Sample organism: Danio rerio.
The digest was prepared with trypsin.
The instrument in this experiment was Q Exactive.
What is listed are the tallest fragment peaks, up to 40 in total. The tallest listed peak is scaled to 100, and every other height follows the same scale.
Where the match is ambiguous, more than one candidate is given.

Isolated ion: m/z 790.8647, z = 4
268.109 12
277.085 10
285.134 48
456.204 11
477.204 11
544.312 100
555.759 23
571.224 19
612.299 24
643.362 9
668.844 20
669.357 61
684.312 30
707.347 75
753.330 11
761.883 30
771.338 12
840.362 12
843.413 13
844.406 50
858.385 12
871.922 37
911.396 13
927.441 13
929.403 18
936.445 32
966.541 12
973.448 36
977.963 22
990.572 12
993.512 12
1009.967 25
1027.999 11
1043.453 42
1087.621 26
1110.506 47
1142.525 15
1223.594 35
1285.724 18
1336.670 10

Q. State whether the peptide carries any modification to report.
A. Yes, namely oxidation on M12.

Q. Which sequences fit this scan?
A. FHNGDISSANVM(+15.99)EGYWILHEHPNYTGR
Match confidence: almost certain, 99%

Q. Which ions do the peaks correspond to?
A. 707.35 [y(6)], 844.41 [y(7) +H], 973.45 [y(8) +E], 1110.51 [y(9) +H], 555.76 [y(9)²⁺], 1223.59 [y(10) +L], 612.30 [y(10)²⁺], 1336.67 [y(11) +I], 668.84 [y(11)²⁺], 761.88 [y(12)²⁺ +W], 843.41 [y(13)²⁺ +Y], 871.92 [y(14)²⁺ +G], 936.45 [y(15)²⁺ +E], 1009.97 [y(16)²⁺ +M(+15.99)], 285.13 [b(2) +FH], 456.20 [b(4) +NG], 571.22 [b(5) +D], 684.31 [b(6) +I], 771.34 [b(7) +S], 858.39 [b(8) +S], 929.40 [b(9) +A], 1043.45 [b(10) +N], 1142.53 [b(11) +V], 927.44 [y(15)-H2O²⁺], 977.96 [y(16)-CH4SO²⁺], 753.33 [b(7)-H2O], 840.36 [b(8)-H2O], 911.40 [b(9)-H2O], 277.09 [int. M(+15.99)E]

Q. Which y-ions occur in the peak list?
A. y6, y7, y8, y9, y10, y11, y12, y13, y14, y15 and y16.